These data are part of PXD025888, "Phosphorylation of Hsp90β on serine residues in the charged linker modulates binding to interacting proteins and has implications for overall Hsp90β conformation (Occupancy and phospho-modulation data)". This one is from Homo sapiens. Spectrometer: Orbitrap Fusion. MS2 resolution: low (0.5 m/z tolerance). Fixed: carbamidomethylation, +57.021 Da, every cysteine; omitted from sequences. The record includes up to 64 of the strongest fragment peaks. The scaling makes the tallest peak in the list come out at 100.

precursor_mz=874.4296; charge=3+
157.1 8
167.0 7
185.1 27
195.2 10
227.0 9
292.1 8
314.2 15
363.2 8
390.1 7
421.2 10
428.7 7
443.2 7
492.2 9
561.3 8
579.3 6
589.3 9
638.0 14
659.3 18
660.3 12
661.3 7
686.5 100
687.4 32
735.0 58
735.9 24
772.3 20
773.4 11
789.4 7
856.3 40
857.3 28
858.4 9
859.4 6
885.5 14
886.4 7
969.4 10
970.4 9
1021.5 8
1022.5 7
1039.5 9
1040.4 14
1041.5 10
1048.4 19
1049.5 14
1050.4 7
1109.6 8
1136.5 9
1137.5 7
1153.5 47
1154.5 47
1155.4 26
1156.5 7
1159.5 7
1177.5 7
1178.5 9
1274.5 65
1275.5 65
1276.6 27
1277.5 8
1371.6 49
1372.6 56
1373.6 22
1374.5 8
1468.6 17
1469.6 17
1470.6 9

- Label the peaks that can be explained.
  686.5 (y11 2+) | 1274.5 (y10) | 1275.5 (y10 isotope) | 735.0 (y12 2+) | 1371.6 (y11) | 1153.5 (b11) | 185.1 (y1 or b2) | 772.3 (y6) | 1048.4 (y8) | 659.3 (y5) | 1468.6 (y12) | 1469.6 (y12 isotope) | 314.2 (y2) | 638.0 (y10 2+) | 885.5 (y7) | 1049.5 (y8 isotope) | 773.4 (y6 isotope) | 1136.5 (b11-NH3) | 1039.5 (b10) | 589.3 (b6) | 1021.5 (b10-H2O) | 561.3 (a6) | 157.1 (a2) | 1177.5 (y9) | 443.2 (y3) | 789.4 (b8) | 1159.5 (y9-H2O) | 886.4 (y7 isotope) | 1137.5 (b11-NH3 isotope)

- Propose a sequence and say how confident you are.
  LALPGHAESYNPPPEYLLSEEER[Label:13C(6)15N(4)], confident, 99%